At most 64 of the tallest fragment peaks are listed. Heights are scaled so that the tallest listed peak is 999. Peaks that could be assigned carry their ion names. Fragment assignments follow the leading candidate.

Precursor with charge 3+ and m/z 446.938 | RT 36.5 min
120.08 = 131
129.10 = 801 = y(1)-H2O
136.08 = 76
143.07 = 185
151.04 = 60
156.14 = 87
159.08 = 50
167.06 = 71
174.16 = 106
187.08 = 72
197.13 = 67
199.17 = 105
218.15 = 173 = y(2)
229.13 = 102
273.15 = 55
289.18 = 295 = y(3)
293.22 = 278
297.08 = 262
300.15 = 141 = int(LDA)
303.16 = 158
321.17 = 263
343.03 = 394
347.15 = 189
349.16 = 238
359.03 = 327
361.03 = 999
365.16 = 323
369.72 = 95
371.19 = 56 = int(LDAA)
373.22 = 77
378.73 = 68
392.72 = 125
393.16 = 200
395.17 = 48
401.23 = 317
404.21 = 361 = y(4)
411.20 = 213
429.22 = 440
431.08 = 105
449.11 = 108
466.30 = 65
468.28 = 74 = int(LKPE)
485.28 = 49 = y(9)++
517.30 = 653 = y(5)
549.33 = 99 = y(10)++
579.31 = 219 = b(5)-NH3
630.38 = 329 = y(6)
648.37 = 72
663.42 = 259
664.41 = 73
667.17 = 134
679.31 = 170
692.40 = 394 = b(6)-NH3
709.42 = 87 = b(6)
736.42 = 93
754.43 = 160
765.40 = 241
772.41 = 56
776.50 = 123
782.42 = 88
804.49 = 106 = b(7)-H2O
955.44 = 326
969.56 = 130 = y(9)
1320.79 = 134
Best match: QLKPELLLDAAK (very high)
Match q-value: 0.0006; Order taken from the database: Q1-L2, P4-L6, A11-K12

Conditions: Cleaved with trypsin.